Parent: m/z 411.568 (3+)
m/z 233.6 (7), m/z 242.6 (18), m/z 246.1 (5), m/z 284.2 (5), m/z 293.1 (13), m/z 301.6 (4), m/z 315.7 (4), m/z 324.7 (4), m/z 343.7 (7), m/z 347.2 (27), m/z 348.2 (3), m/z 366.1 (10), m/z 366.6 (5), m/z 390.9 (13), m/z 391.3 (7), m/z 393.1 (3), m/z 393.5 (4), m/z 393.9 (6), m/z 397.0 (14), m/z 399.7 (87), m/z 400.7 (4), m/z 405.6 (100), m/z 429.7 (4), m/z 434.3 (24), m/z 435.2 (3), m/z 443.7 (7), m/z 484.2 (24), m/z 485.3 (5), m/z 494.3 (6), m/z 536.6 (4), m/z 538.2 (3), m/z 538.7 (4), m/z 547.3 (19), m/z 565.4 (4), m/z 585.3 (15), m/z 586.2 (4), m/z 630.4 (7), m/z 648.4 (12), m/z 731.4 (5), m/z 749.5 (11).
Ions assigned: 246.1: y2, 347.2: y3, 484.2: y4, 242.6: y4++, 585.3: y5, 293.1: y5++, 343.7: y6++, 399.7: y7++, 434.3: b1, 547.3: b2, 648.4: b3, 749.5: b4, 494.3: b6++, 630.4: b3-H2O, 731.4: b4-H2O, 405.6: precursor-H2O+++, 435.2: b1 isotope, 586.2: y5 isotope
Sequence: [TMTpro]-ELTTHTAR
Match probability: 99%
Monoisotopic mass: 1231.6845 Da; Bonds covered: 6 of 7; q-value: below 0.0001; Protein match: FAD dependent oxidoreductase (KY5_3707, A0A291QB92); Location: 457-464; Observed mass: 1231.682 Da; Order not fixed by the main ion series: A7-R8

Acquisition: Sample source (organism): Streptomyces formicae. The sample: material: whole-cell biomass; medium: SFM agar; time: 5 days growth. The digesting enzyme was trypsin. Instrument: Orbitrap Eclipse, CID. MS2 resolution: low (0.5 m/z tolerance).